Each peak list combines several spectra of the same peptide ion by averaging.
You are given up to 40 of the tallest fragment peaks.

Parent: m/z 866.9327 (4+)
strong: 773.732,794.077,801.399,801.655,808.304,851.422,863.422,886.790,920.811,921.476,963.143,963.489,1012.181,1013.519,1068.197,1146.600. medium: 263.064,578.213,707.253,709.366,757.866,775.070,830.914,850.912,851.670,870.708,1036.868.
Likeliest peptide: M[Oxidation]DPAFETPNKPPPTLLNAATWALHMAGSSNLR
Match confidence: tentative
Ion assignments: 263.06: b2 | 578.21: b5 | 707.25: b6 | 757.87: y14(2+) | 801.40: y30(4+) | 801.66: y30(4+) isotope | 808.30: b7 | 850.91: parent-64(4+) | 963.14: y27(3+) | 963.49: y18(2+) | 1012.18: y28(3+) | 1068.20: y30(3+)

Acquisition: The analysed material came from Zea mays. These are CID spectra.